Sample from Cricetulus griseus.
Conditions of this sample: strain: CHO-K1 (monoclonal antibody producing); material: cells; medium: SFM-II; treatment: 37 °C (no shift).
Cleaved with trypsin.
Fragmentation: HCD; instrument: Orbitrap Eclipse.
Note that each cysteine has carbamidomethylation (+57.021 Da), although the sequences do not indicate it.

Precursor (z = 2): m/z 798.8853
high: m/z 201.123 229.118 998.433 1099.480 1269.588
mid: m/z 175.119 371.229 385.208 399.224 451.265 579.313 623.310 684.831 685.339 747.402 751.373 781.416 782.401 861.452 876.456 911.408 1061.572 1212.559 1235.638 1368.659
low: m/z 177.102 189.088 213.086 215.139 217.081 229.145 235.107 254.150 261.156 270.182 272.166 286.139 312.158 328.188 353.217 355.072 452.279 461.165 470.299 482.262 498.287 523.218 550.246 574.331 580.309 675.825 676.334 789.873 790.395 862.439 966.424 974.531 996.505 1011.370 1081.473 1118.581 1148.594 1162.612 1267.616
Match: VEVGLTSCQGDYIR
Assignment confidence: 0.99
Modifications: only the fixed ones
Molecular formula: C67H109N19O24S
Monoisotopic mass: 1595.7614 Da
Explained intensity: 65%
Backbone bonds with an ion: 10 of 13
Labelled peaks: 175.12 [y1], 189.09 [internal-TS], 201.12 [a2], 215.14 [internal-LT], 229.12 [b2], 270.18 [internal-VGL], 286.14 [internal-EVG], 328.19 [b3], 371.23 [internal-VGLT], 385.21 [b4], 399.22 [internal-EVGL], 451.27 [y3], 470.30 [a5], 498.29 [b5], 550.25 [y9 2+], 623.31 [y5], 675.83 [y12-H2O 2+], 684.83 [y12 2+], 751.37 [y6], 789.87 [parent-H2O 2+], 911.41 [y7], 998.43 [y8], 1081.47 [y9-H2O], 1099.48 [y9], 1212.56 [y10], 1269.59 [y11], 1368.66 [y12]
Another precursor seems to contribute: GFGTSSSLNPAPSTFK/2 at m/z 799.40, with 482.26 [y4], 579.31 [y5], 747.40 [y7], 974.53 [y9], 1148.59 [y11]